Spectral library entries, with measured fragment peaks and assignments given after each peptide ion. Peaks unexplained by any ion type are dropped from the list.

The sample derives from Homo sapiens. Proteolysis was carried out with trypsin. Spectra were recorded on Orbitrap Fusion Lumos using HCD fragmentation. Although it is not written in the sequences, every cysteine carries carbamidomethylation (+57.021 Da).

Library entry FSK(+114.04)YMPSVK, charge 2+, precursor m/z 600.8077
120.08(0.429)[F immonium] 129.10(0.248)[y1-H2O] 130.09(0.120)[y1-NH3] 147.11(0.254)[y1] 207.11(0.245)[a2] 235.11(0.093)[b2] 246.18(0.120)[y2] 315.20(0.152)[y3-H2O]
330.18(0.076)[int SK(+114.04)] 333.21(0.105)[y3] 406.21(0.080)[int K(+114.04)Y] 412.25(0.097)[y4-H2O] 430.27(1.000)[y4] 459.24(0.210)[b3-H2O] 477.25(0.120)[b3] 483.76(0.130)[y7++]
527.27(0.242)[y8++] 537.25(0.098)[int K(+114.04)YM] 543.30(0.085)[y5-H2O] 561.31(0.417)[y5] 591.81(0.097)[precursor-H2O++] 640.30(0.071)[b4] 724.37(0.826)[y6] 771.35(0.171)[b5]
966.51(0.279)[y7] 1053.53(0.223)[y8]
Estimated confidence: almost certain, 99%

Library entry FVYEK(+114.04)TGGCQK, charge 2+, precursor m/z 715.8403
219.15(0.928)[a2] 247.14(0.479)[b2] 549.25(0.335)[y5] 592.77(0.576)[y9++] 593.27(0.675)[y9++ isotope] 650.30(0.589)[y6] 892.43(0.827)[y7] 1021.46(0.651)[y8]
1184.53(1.000)[y9]
Estimated confidence: almost certain, 99%